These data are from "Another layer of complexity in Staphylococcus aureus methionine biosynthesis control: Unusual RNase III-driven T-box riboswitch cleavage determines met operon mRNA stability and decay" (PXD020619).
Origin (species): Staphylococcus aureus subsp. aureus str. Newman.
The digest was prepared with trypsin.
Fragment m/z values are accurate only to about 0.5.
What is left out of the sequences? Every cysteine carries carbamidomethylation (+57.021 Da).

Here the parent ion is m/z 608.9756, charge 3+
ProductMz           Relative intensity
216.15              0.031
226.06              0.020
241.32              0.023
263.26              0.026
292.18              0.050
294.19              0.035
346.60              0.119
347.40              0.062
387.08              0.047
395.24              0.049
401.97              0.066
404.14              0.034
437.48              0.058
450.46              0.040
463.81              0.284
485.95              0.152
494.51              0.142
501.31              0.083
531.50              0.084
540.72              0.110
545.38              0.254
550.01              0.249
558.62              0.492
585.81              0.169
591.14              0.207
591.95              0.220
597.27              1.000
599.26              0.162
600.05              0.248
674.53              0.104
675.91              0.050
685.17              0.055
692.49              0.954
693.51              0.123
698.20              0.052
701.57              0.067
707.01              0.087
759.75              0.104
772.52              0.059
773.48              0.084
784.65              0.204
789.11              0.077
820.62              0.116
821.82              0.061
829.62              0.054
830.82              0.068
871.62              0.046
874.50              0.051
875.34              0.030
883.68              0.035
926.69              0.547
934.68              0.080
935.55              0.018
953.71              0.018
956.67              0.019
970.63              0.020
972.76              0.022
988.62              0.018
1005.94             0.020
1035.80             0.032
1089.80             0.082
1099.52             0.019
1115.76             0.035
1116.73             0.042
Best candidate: QEFKQETNQPTVTFK (99%)
PTMs: none
Explained intensity: 34%
Bond coverage: 8 of 14
Protein's organism: Staphylococcus aureus
Precursor neutral mass: 1823.905 Da
Assignments:
ion	m/z
y2	294.19
y3	395.24
y4	494.51
b9-H2O²⁺	558.62
y6-H2O	674.53
y6	692.49
y6+i	693.51
b12-H2O²⁺	707.01
b6-H2O	772.52
b6-NH3	773.48
y13²⁺	784.65
y7	820.62
y7+i	821.82
b7-NH3	874.50
b7-NH3+i	875.34
y8	934.68
y8+i	935.55
y9	1035.80